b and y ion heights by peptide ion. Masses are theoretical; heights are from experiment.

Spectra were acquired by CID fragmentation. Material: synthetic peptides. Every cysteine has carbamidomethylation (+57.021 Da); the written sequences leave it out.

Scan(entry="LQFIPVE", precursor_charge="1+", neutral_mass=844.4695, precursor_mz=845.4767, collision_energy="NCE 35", mass=[242.150,344.182,389.218,457.266,502.302,599.355,604.334,698.424,732.393], rel_int=[11,84,73,9,100,5,13,36,6], annotation=["b2","y3","b3","y4","b4","b5","y5","b6","y6"])

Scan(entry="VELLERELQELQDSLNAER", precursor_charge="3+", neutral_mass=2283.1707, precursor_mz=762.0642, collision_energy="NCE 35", mass=[229.118,304.162,342.202,370.719,375.199,455.286,466.725,489.242,491.782,523.267,555.811,584.329,587.789,602.326,620.333,651.818,676.875,689.358,708.360,740.904,798.417,804.385,841.933,850.932,869.473,898.475,915.453,932.443,955.497,971.995,982.557,991.015,1028.537,1045.527,1055.537,1110.615,1174.570,1239.658,1302.628,1352.742], rel_int=[2,11,5,6,16,2,10,59,3,5,17,3,2,26,95,12,100,39,2,80,31,91,43,5,7,17,30,94,21,8,31,31,25,10,21,22,9,20,2,15], annotation=["b2","y2","b3","b6^2","y3","b4","y8^2","y4","b8^2","y9^2","b9^2","b5","y10^2","y5","b10^2","y11^2","b11^2","y6","y12^2","b12^2","b13^2","y7","b14^2","y14^2","b7","b15^2","y15^2","y8","b16^2","y16^2","b8","b17^2","y17^2","y9","b18^2","b9","y10","b10","y11","b11"])

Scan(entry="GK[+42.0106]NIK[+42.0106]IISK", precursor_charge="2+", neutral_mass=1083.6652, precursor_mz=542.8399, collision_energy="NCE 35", mass=[228.134,234.145,342.177,347.229,369.729,426.271,429.276,455.261,460.313,469.787,514.329,625.367,630.419,738.451,743.503,851.535,857.545,938.567], rel_int=[33,26,17,26,2,2,3,31,23,1,23,14,60,25,27,46,100,13], annotation=["b2","y2","b3","y3","b6^2","b7^2","y7^2","b4","y4","b8^2","y8^2","b5","y5","b6","y6","b7","y7","b8"])

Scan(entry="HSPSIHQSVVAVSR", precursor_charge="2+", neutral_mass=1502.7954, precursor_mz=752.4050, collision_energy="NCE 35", mass=[225.098,262.151,432.257,491.775,522.267,531.325,548.317,591.833,621.833,630.393,640.359,659.326,683.875,717.425,787.385,845.484,973.485,982.543,1072.553,1095.627,1143.591,1182.659,1242.659,1279.712,1329.691,1366.744], rel_int=[6,3,4,5,3,4,3,3,2,3,100,2,39,9,3,13,2,22,3,4,1,2,14,49,1,1], annotation=["b2","y2","y4","y9^2","b5","y5","y10^2","y11^2","b12^2","y6","y12^2","b6","y13^2","y7","b7","y8","b9","y9","b10","y10","b11","y11","b12","y12","b13","y13"])

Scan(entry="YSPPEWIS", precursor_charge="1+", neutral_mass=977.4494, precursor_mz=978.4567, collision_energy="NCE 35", mass=[574.251,728.361,760.330,873.414], rel_int=[2,100,15,47], annotation=["b5","y6","b6","b7"])

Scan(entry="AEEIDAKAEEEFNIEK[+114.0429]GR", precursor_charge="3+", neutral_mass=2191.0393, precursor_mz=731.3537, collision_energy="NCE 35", mass=[232.140,302.164,330.130,358.706,414.709,415.728,443.214,474.278,479.230,489.262,543.751,558.241,603.321,608.272,618.304,629.278,681.807,682.826,716.405,718.344,738.828,757.373,782.392,795.370,817.910,828.410,830.448,875.424,931.966,957.452,977.516,980.960,996.487,1009.471,1061.008,1086.495,1106.559,1215.538,1235.601,1362.606,1364.644,1476.649,1589.733], rel_int=[5,3,17,9,3,15,11,29,3,15,4,10,100,13,8,12,16,12,37,9,7,6,8,32,20,7,36,29,40,10,12,13,27,4,2,8,4,14,2,6,3,3,2], annotation=["y2","y4^2","b3","y5^2","b8^2","y6^2","b4","y3","b9^2","y7^2","b10^2","b5","y4","b11^2","y9^2","b6","b12^2","y10^2","y5","y11^2","b13^2","b7","y12^2","b14^2","y13^2","b8","y6","y14^2","y15^2","b9","y7","b16^2","y16^2","b17^2","y17^2","b10","y8","b11","y9","b12","y10","b13","b14"])

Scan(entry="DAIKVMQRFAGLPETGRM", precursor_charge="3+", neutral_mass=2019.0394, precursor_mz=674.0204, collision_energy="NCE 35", mass=[300.155,345.666,428.250,464.229,471.763,527.319,545.297,580.816,593.271,609.327,617.822,658.359,665.869,681.851,690.324,714.395,747.371,778.916,786.418,796.905,803.408,860.429,917.495,931.467,1078.535,1330.730], rel_int=[3,9,2,12,2,6,2,5,4,3,3,2,4,8,51,1,61,6,2,100,2,44,7,4,3,3], annotation=["b3","y6^2","b4","y4","b8^2","b5","b9^2","b10^2","y5","b11^2","y11^2","b6","b12^2","y12^2","y6","b13^2","y13^2","b14^2","b7","y14^2","y7","y8","y16^2","y9","y10","b12"])

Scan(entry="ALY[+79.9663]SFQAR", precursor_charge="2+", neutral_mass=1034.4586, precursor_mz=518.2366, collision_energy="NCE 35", mass=[175.119,185.128,246.156,374.215,426.176,428.158,482.718,608.315,662.259,790.317,851.345,861.354], rel_int=[3,10,10,11,1,27,23,31,3,6,100,4], annotation=["y1","b2","y2","y3","y6^2","b3","y7^2","y5","b5","b6","y6","b7"])

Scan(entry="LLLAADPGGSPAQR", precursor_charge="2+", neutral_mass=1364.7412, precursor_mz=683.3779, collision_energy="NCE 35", mass=[227.175,340.259,385.201,411.297,442.715,471.267,482.334,513.752,558.299,570.294,597.361,615.321,626.836,672.342,751.435,769.395,808.456,884.422,895.488,955.459,1026.496,1139.580,1191.637], rel_int=[5,7,3,7,1,15,11,2,5,36,52,6,1,3,7,100,4,37,11,23,16,4,2], annotation=["b2","b3","y8^2","b4","y9^2","y4","b5","y11^2","y5","y12^2","b6","y6","y13^2","y7","b8","y8","b9","y9","b10","y10","y11","y12","b13"])

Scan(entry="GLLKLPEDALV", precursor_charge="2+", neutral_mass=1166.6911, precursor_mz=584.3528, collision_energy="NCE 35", mass=[231.170,284.197,412.292,417.234,469.271,499.300,525.376,546.277,555.842,622.429,643.330,751.471,756.414,866.498,884.509,937.535,997.593,1050.619], rel_int=[8,3,6,2,19,7,100,2,15,2,15,4,10,2,6,41,3,5], annotation=["y2","b3","b4","y4","b9^2","y9^2","b5","y5","y10^2","b6","y6","b7","y7","b8","y8","b9","y9","b10"])

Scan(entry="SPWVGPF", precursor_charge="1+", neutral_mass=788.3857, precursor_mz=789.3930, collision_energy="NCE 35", mass=[263.139,320.160,371.171,419.229,470.240,527.261,605.308,624.314,702.361], rel_int=[14,17,79,13,100,79,34,8,6], annotation=["y2","y3","b3","y4","b4","b5","y5","b6","y6"])

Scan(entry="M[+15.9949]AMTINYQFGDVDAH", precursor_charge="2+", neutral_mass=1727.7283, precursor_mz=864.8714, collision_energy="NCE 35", mass=[342.141,350.120,441.209,451.168,556.236,564.252,613.258,639.791,678.295,690.315,755.835,760.326,791.354,841.358,888.385,969.417,1051.448,1116.485,1165.491,1173.507,1278.575,1288.534,1379.623,1387.602,1502.629,1510.663,1573.666], rel_int=[11,13,9,9,9,10,40,1,7,2,15,64,2,16,22,12,41,11,100,4,30,8,37,10,5,9,4], annotation=["y3","b3","y4","b4","y5","b5","y6","y11^2","b6","y12^2","y13^2","y7","y14^2","b7","y8","b8","y9","b9","y10","b10","y11","b11","y12","b12","b13","y13","b14"])